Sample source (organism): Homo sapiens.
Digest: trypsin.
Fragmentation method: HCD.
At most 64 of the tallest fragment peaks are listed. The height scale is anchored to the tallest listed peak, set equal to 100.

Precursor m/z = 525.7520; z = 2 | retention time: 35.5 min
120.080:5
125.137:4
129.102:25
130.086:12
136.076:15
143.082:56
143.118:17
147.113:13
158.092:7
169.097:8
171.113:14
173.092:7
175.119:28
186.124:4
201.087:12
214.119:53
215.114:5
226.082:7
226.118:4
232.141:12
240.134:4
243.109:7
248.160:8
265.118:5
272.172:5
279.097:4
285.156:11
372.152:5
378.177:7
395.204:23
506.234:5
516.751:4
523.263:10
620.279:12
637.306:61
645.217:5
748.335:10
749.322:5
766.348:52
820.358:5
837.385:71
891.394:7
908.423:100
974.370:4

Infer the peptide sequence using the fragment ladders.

Precursor m/z 525.7520 at 2+ works out to 1049.489 Da neutral mass.

Reading from the C-terminal end, the y series starts at water plus a proton (19.018):
y1 175.119: +156.101 = R
y2 232.141: +57.022 = G
y3 395.204: +163.063 = Y
y4 523.263: +128.059 = Q
y5 637.306: +114.043 = N
y6 766.348: +129.042 = E
y7 837.385: +71.037 = A
y8 908.423: +71.038 = A
Between the last y ion and the whole peptide (MH+): 142.07 = maybe A + A

Start at 1.007 (a proton) and follow the b series from the N-terminus:
b(n) 143.082: +142.075 = maybe A + A
b(n) 214.119: +71.037 = A
b(n) 285.156: +71.037 = A

Reading, N- to C-terminus: [gap 142.075]AAENQYGR (unresolved stretches are given as masses).

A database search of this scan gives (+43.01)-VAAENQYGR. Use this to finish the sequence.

The gap of 142.075 is (+43.01)-V, calculated 142.074.
Its calculated mass is 1049.489 Da, and the precursor gives 1049.489.

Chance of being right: 99%
Identified fragments:
136.08  Imm-Y
143.08  b1
158.09  y1-NH3
173.09  internal AE-CO
175.12  y1
186.12  a2
201.09  internal AE
214.12  b2
215.11  y2-NH3
232.14  y2
243.11  internal NQ
285.16  b3
372.15  internal ENQ
378.18  y3-NH3
395.20  y3
506.23  y4-NH3
516.75  parent-H2O^2+
523.26  y4
620.28  y5-NH3
637.31  y5
748.34  y6-H2O
749.32  y6-NH3
766.35  y6
820.36  y7-NH3
837.39  y7
891.39  y8-NH3
908.42  y8